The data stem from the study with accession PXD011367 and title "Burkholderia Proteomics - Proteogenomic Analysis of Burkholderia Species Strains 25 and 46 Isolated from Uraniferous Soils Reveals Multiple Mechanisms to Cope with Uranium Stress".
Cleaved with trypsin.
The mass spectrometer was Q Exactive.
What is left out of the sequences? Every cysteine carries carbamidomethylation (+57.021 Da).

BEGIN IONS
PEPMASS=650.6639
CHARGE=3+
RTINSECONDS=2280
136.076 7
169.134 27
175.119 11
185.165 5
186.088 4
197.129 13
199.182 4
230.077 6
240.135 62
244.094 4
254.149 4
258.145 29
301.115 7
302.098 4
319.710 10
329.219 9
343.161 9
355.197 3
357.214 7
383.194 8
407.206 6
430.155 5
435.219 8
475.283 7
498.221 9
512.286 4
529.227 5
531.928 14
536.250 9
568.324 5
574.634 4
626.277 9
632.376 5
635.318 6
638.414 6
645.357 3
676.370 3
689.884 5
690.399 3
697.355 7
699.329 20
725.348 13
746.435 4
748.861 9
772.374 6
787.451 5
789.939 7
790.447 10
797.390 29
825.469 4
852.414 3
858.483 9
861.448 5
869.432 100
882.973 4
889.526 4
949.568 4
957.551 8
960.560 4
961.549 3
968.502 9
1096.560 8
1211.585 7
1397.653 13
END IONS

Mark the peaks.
[(175.12, "y1"), (407.21, "y3"), (536.25, "y4"), (635.32, "y5"), (772.37, "y6"), (869.43, "y7"), (435.22, "y7++"), (968.50, "y8"), (1096.56, "y9"), (1211.59, "y10"), (1397.65, "y12"), (699.33, "y12++"), (748.86, "y13++"), (797.39, "y14++"), (258.15, "b3"), (357.21, "b4"), (240.14, "b3-H2O"), (329.22, "a4"), (169.13, "internal-VP-CO"), (197.13, "internal-VP"), (244.09, "internal-DQ"), (254.15, "internal-PVG"), (302.10, "internal-GED"), (343.16, "internal-DQV"), (383.19, "internal-PVGE"), (430.16, "internal-GEDQ"), (498.22, "internal-PVGED"), (626.28, "internal-PVGEDQ")]

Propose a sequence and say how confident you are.
GSLVPVGEDQVPHVEMTR [confident]

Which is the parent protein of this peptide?
Tryptophan--tRNA ligase (trpS, A0AAQ0F9E7, Burkholderia cepacia), residues 144 to 161; the same sequence is also encoded elsewhere (other genes: 1).

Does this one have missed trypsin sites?
Zero.